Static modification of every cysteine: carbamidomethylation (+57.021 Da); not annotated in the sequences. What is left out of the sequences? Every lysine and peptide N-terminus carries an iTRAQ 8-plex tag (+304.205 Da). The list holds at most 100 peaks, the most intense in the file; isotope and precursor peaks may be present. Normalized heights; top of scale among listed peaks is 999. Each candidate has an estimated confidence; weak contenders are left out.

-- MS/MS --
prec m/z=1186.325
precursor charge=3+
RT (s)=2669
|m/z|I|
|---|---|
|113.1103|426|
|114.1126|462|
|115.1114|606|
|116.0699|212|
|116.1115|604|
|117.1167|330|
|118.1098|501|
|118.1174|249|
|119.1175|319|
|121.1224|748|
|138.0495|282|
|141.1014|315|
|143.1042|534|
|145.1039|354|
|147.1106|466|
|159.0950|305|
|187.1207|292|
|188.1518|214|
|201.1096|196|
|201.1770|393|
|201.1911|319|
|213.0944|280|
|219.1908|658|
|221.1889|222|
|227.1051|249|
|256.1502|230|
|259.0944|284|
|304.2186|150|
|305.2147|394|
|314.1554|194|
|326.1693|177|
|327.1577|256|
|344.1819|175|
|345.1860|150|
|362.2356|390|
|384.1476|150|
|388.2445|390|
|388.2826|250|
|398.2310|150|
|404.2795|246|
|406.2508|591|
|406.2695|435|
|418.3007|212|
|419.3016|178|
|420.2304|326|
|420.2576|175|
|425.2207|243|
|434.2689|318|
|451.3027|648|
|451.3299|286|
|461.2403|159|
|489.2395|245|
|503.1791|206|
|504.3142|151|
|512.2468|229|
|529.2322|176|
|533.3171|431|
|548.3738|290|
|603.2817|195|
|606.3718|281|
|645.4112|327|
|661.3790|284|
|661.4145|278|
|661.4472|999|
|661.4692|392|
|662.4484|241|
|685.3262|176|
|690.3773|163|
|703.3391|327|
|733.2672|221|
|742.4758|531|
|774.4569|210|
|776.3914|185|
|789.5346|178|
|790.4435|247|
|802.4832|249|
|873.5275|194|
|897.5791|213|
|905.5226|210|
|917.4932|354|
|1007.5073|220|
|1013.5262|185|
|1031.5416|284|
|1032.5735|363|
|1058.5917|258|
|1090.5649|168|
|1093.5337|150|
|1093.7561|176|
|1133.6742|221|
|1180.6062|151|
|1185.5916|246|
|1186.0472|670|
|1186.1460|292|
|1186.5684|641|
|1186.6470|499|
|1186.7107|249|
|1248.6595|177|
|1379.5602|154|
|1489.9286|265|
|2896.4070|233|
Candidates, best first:
  TPWIDNPEFEDDPDLYVLKPIK (0.90)
Elemental formula: C145[13C]21H254N35[15N]3O47; Monoisotopic mass: 3555.9269 Da; Explained intensity: 25%; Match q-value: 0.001; Residues the ladder does not order: P2-I4, P7-D12, P13-L18, P20-K22
Peaks accounted for: 661.45 y3, 1093.76 y4, 897.58 y10 2+, 406.25 b1, 802.48 b4, 917.49 b5, 1031.54 b6, 1013.53 b6-H2O, 113.11 reporter, 114.11 reporter, 115.11 reporter, 116.11 reporter, 117.12 reporter, 118.11 reporter, 118.12 reporter, 119.12 reporter, 121.12 reporter, 662.45 y3 M+1

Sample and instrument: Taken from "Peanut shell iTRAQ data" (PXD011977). Sampled organism(s): Arachis hypogaea. Experimental condition: run type: fraction series; material: shell; extract: high-pH reversed-phase peptide fraction; itraq channels: mixed treatment conditions. Cleavage enzyme: trypsin. Spectra were acquired on TripleTOF 5600.